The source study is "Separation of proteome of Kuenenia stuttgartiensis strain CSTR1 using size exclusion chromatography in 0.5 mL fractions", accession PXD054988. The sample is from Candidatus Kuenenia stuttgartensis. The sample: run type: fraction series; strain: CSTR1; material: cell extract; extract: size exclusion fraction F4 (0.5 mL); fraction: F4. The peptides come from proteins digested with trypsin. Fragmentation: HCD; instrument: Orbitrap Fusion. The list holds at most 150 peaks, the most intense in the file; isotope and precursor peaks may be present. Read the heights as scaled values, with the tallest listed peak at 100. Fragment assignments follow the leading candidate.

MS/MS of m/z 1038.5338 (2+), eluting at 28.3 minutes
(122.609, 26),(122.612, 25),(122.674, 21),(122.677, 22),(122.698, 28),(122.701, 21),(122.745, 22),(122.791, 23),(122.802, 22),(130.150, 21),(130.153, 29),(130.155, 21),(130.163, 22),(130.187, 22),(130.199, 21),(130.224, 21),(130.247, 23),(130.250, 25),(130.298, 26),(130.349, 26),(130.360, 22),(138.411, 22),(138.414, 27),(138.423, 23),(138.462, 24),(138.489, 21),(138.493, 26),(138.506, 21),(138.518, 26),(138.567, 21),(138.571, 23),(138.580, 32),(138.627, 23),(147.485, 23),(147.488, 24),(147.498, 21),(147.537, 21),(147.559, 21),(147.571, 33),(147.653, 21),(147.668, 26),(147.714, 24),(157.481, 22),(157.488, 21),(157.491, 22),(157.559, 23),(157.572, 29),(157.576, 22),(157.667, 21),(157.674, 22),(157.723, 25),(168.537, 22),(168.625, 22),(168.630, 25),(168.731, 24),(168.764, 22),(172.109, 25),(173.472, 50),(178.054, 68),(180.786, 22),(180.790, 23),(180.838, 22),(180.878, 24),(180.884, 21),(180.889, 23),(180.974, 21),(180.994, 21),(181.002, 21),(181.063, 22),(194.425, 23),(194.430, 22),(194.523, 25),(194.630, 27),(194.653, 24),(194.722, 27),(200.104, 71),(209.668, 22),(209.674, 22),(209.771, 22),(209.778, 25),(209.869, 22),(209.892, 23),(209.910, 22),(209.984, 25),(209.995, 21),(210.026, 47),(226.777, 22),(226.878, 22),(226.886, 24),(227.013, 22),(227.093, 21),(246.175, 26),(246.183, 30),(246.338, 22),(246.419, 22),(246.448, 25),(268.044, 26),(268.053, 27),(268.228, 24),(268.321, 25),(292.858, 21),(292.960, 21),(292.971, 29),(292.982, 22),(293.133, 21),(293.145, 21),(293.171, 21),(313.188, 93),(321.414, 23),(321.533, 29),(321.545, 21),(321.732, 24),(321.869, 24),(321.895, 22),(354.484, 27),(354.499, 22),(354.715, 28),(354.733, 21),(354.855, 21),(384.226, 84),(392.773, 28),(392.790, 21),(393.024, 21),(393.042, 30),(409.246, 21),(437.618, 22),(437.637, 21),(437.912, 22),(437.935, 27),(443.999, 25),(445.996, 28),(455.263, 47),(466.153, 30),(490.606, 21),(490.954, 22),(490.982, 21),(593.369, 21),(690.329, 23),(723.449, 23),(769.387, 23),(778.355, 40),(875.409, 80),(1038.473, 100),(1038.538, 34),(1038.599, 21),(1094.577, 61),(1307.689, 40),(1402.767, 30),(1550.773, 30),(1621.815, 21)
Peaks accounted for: a2 at 172.109, b2 at 200.104, y2 at 246.183, b3 at 313.188, b4 at 384.226, y3 at 409.246, b5 at 455.263, y5 at 593.369, b8 at 769.387, precursor++ at 1038.538, y10 at 1094.577, y12 at 1307.689, y14 at 1550.773, y15 at 1621.815
Leading candidate: [Carbamidomethyl]-AALAAANENVSADVEALYVK
P(correct): 0.40
Precursor neutral mass: 2075.053 Da